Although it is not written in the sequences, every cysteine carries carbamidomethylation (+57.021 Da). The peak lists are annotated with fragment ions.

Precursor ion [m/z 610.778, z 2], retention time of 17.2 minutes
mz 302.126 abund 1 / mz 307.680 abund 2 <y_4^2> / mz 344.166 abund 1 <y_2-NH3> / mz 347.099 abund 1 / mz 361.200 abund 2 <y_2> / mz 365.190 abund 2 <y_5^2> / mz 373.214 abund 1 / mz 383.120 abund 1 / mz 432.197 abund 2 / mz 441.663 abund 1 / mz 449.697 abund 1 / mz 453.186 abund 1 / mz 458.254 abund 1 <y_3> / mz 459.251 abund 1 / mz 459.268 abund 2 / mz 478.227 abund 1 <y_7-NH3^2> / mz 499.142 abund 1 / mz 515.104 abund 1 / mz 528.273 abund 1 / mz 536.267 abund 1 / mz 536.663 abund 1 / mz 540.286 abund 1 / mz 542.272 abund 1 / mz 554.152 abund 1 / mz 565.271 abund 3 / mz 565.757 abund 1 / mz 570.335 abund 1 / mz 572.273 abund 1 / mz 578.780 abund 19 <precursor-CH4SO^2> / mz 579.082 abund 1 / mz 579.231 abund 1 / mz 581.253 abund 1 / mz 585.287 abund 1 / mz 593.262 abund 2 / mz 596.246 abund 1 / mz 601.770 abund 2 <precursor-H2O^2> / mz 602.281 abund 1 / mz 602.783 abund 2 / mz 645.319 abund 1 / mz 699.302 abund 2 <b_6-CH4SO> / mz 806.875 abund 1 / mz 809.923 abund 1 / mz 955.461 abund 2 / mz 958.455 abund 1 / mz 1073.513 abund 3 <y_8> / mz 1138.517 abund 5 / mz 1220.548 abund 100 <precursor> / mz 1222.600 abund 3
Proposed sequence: M[+15.9949]TQDDRPWR
Match confidence: 0.90
Runners-up: none in contention
Formula: C50H77N17O17S
Calculated mass: 1219.5404 Da
Intensity explained: 71%
Cleavages seen: 5 of 8
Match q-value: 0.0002
Source protein: LasT-family rRNA methylase (CCNA_02605, A0A0H3CB27)
Neutral mass: 1219.541 Da

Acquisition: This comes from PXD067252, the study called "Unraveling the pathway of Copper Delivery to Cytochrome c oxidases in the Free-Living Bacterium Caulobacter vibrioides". Sample source (organism): Caulobacter vibrioides NA1000. The sample: strain: NA1000; material: whole cells. Proteins were digested with trypsin. For these measurements the instrument was timsTOF Pro.